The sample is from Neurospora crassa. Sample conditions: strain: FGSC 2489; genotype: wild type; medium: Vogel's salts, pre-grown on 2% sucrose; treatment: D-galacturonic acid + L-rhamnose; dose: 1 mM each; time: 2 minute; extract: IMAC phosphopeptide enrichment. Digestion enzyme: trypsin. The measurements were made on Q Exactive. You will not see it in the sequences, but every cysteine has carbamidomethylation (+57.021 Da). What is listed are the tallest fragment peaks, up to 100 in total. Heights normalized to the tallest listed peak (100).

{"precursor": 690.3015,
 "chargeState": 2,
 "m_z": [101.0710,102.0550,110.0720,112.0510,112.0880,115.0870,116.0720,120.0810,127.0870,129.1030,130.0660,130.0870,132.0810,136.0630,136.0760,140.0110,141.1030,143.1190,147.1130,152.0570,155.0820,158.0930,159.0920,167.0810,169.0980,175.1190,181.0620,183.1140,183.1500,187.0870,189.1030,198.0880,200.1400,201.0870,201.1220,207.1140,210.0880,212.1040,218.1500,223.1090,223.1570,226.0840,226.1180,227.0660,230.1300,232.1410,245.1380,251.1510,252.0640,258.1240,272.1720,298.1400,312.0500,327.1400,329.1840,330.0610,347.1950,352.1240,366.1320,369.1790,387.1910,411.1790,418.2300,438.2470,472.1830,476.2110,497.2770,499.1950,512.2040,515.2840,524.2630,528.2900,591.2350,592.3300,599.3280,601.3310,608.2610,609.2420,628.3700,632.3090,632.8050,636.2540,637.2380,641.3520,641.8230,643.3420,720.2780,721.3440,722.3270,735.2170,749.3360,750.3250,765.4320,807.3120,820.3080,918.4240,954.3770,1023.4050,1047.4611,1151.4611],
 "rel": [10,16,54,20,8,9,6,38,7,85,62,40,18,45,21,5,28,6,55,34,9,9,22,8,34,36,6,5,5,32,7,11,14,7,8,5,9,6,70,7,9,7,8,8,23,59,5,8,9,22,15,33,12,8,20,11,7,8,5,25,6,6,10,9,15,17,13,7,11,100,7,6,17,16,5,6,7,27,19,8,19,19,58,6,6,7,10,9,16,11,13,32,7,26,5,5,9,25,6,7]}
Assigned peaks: 515.2840 (y5+), 129.1030 (y1-H2O+), 218.1500 (y2+), 147.1130 (y1+), 110.0720 (immonium H), 130.0870 (y1-NH3+), 120.0810 (immonium F), 298.1400 (PAE internal), 369.1790 (PAEA internal), 329.1840 (y3-H2O+), 628.3700 (y6+), 102.0550 (immonium E), 200.1400 (y2-H2O+), 497.2770 (y5-H2O+), 735.2170 (b6-NH3+), 101.0710 (a1+), 418.2300 (y4+), 227.0660 (b2-NH3+), 201.1220 (y2-NH3+), 226.0840 (b2-H2O+), 765.4320 (y7+), 347.1950 (y3+)
ID: QDGS[Phospho]FHIPAEAK (almost certain)
Chemical formula: C57H87N16O22P; Matched intensity: 36%; Bonds covered: 7 of 11; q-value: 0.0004; Source protein: Large ribosomal subunit protein uL30 (rpl-7, Q7SBD5); Protein positions: 76-87; Precursor neutral mass: 1378.588 Da; Residues whose order the peaks leave open: Q1-F5